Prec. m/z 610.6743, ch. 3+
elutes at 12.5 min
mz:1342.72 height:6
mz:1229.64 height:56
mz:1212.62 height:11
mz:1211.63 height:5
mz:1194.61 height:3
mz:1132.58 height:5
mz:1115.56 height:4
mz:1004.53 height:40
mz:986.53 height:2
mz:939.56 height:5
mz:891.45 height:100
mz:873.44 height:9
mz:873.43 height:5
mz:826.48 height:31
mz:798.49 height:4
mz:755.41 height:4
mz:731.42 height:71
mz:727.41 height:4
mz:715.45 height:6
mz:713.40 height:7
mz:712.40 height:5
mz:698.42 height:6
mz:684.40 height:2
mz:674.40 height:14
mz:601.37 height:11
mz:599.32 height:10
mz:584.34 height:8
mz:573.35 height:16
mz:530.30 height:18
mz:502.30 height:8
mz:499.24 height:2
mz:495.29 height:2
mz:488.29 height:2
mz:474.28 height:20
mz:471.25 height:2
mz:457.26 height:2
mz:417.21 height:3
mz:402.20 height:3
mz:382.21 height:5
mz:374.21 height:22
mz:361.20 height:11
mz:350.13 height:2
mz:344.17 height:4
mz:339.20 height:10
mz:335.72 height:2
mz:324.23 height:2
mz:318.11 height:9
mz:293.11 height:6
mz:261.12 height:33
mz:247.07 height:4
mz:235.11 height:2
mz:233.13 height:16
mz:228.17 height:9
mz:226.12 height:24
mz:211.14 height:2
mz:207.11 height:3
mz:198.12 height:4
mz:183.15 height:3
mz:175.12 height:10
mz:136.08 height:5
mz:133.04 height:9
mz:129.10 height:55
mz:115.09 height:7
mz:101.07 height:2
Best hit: VKPYLPQIC[+57.0215]GTVLWR [98%]
Matched intensity: 80% | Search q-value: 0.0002 | Observed mass: 1829.001 Da
Assignments: imm Q at 101.07, imm C(cam) at 133.04, imm Y at 136.08, y1+ at 175.12, internal-PQ-CO at 198.12, b2-NH3+ at 211.14, internal-PQ at 226.12, b2+ at 228.17, internal-PY-CO at 233.13, internal-PY at 261.12, internal-LPQ at 339.20, y2-NH3+ at 344.17, y2+ at 361.20, internal-PYL at 374.21, y3-NH3+ at 457.26, y3+ at 474.28, b4+ at 488.29, internal-PQIC[+57.0215] at 499.24, internal-KPYL at 502.30, y4+ at 573.35, b5-NH3+ at 584.34, internal-PYLPQ at 599.32, b5+ at 601.37, y5+ at 674.40, b6+ at 698.42, internal-PYLPQI at 712.40, y6-H2O+ at 713.40, y6+ at 731.42, a7+ at 798.49, b7+ at 826.48, y7-H2O+ at 873.44, y7+ at 891.45, b8+ at 939.56, y8-H2O+ at 986.53, y8+ at 1004.53, y9-NH3+ at 1115.56, y9+ at 1132.58, y10-H2O+ at 1211.63, y10-NH3+ at 1212.62, y10+ at 1229.64, y11+ at 1342.72

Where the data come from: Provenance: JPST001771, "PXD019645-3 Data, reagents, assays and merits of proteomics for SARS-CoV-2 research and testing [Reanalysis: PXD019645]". Protease used: trypsin. The instrument in this experiment was Orbitrap Fusion Lumos.